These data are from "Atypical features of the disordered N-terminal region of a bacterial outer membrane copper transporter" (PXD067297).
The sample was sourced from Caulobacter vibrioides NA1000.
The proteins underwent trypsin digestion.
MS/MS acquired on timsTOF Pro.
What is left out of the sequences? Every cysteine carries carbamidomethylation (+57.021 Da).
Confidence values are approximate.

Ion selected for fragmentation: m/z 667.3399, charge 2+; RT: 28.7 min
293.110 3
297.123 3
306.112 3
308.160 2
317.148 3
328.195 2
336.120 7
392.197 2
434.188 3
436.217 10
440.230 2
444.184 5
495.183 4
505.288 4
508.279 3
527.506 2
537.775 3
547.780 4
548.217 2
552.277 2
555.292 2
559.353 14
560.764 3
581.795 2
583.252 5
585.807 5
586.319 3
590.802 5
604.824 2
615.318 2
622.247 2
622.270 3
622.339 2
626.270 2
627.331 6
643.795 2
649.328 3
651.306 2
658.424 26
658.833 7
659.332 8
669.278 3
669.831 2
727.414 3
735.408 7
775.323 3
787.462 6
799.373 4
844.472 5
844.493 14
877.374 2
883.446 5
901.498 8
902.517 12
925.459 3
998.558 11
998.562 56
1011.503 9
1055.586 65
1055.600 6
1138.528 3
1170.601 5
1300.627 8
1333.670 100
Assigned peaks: y3-NH3 (328.195), b3 (336.120), y5 (559.353), y12++ (585.807), y6 (658.424), parent-NH3++ (658.833), parent-NH3++ isotope (659.332), b8 (775.323), y7 (787.462), y8 (844.493), y9 (901.498), y10 (998.562), y11 (1055.586), y12 (1170.601), parent (1333.670)
Candidate: YDGPGGEVTLVAR
Est. probability: 99%
Bonds covered: 8 of 12
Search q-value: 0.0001
From protein: GTPase HflX (hflX, A0A0H3C7H6)
Residues: 411-423